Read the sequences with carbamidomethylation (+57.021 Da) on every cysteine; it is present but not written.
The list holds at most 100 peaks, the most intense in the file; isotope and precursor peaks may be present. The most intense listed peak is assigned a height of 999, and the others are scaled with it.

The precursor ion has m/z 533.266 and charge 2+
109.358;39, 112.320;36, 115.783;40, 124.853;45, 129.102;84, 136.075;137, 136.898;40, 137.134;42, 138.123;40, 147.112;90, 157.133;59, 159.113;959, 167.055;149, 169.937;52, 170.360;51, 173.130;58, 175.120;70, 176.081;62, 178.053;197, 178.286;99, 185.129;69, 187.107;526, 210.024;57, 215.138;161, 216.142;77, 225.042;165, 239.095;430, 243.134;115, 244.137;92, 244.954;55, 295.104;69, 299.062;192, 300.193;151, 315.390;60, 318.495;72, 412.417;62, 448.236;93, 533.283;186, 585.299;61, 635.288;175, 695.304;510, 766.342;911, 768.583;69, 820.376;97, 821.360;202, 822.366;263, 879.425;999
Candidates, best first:
1) SVLASCSVDK, 99%
PTMs: only the fixed ones | Molecular formula: C43H76N12O17S | Bonds covered: 5 of 9 | From protein: Glutamate-rich WD repeat-containing protein 1 (l(2)09851, Q8SYL1) | Protein positions: 283-292 | Precursor neutral mass: 1064.517 Da
Fragment matches:
879.425,y8
159.113,a2
766.342,y7
187.107,b2
695.304,y6
300.193,b3
448.236,y4
147.112,y1
129.102,y1-H2O
185.129,int LA
157.133,int LA-CO

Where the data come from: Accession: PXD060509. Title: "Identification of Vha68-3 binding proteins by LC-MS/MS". The biological material was derived from Drosophila melanogaster. The study identifies proteins that bind Vha68-3 in Drosophila S2 cells. HA-tagged Vha68-3 was expressed and immunoprecipitated with anti-HA beads, and bound proteins were identified by label-free LC-MS/MS and compared with a control immunoprecipitation. Sample conditions: strain: S2 cell line; material: cells; extract: anti-HA immunoprecipitate, in-gel digest. Protease used: trypsin. Mass spectrometer: Orbitrap Fusion Lumos. Where isotope peaks gave a fragment's charge, it was converted to its singly charged m/z.